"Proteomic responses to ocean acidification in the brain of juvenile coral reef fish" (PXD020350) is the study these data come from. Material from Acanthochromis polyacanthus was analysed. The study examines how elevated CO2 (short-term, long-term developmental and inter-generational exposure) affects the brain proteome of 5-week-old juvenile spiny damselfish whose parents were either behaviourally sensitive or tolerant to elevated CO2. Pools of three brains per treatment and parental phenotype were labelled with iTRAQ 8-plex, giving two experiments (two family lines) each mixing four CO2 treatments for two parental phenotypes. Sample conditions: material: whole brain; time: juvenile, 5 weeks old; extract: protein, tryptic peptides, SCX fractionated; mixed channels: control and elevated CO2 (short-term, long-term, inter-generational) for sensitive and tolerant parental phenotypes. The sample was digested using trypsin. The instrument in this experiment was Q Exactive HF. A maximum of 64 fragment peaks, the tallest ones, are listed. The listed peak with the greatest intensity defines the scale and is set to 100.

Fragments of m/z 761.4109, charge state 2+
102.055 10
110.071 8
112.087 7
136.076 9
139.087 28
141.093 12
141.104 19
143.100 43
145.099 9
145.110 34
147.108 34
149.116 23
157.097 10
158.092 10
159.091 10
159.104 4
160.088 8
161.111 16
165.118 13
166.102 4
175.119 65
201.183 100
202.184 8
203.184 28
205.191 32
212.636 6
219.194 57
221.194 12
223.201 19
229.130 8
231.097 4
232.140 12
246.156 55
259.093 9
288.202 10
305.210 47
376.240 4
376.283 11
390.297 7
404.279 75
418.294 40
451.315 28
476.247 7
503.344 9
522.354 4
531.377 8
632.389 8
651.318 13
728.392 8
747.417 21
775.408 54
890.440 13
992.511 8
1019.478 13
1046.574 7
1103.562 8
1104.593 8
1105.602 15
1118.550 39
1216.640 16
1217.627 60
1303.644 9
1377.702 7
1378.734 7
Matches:
1. (itraq8)-VVEDWLTEAR (99%)
Modified residues: an iTRAQ 8-plex tag on the N-terminus
Error: -4.5 ppm
Matched intensity: 36%
Bonds covered: 7 of 9
Measured neutral mass: 1520.807 Da
Residues the ladder does not order: W5-L6, T7-E8
Peaks accounted for:
- y1, 175.12
- y2, 246.16
- y4, 476.25
- y6, 775.41
- y7, 890.44
- y8, 1019.48
- y9, 1118.55
- b1, 404.28
- b2, 503.34
- b3, 632.39
- b4, 747.42
- b6, 1046.57
- y1-NH3, 158.09
- y2-NH3, 229.13
- a1, 376.28
- immonium E, 102.06
- immonium R-NH3, 112.09
- immonium W, 159.09
- whole tag, 305.21